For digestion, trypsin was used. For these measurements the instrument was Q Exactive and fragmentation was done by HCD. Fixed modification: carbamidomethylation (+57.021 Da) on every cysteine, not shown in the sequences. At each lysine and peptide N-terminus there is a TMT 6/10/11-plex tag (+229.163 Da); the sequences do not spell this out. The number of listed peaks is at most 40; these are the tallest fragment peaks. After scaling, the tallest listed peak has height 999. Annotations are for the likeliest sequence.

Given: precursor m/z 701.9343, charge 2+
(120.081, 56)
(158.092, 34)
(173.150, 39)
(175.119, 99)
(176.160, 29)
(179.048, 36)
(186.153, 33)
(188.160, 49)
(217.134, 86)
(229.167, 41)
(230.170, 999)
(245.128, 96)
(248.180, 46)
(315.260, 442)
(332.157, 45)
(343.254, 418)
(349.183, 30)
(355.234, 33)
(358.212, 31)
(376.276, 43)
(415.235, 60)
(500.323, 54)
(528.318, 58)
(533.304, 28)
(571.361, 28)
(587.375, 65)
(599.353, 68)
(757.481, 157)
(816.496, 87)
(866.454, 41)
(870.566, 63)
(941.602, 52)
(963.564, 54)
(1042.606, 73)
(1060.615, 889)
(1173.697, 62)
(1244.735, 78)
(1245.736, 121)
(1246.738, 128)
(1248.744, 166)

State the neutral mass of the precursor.
Using (m/z − 1.00728) × 2, the mass is 1401.854 Da.

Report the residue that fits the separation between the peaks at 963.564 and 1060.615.
That is a gap of 97.051, so it matches proline (P) (residue mass 97.053).

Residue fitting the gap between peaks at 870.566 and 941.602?
The gap comes to 71.036. The residue that fits is alanine (A), residue mass 71.037.

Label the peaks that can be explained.
y1 +R 175.119
y3 +SS 349.183
y5 +AL 533.304
y8 +LGL 816.496
y9 +F 963.564
y10 +P 1060.615
b1 +L 343.254
b3 +PF 587.375
b5 +LG 757.481
b6 +L 870.566
b7 +A 941.602
y1-NH3 158.092
y3-NH3 332.157
y10-H2O 1042.606
a1 315.260
PF-CO internal 217.134
PF internal 245.128
LGLA internal 355.234
PFL internal 358.212
PFLG internal 415.235
PFLGL internal 528.318
PFLGLA internal 599.353
imm F 120.081
tag ion 230.170

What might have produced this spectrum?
{"LPFLGLALSSR": "99%"}

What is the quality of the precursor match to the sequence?
-0.4 ppm, based on a calculated m/z of 701.9346.

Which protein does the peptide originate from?
General transcription and DNA repair factor IIH helicase subunit XPD (ERCC2, P18074), residues 102 to 112.

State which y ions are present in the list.
y1, y3, y5, y8, y9 and y10.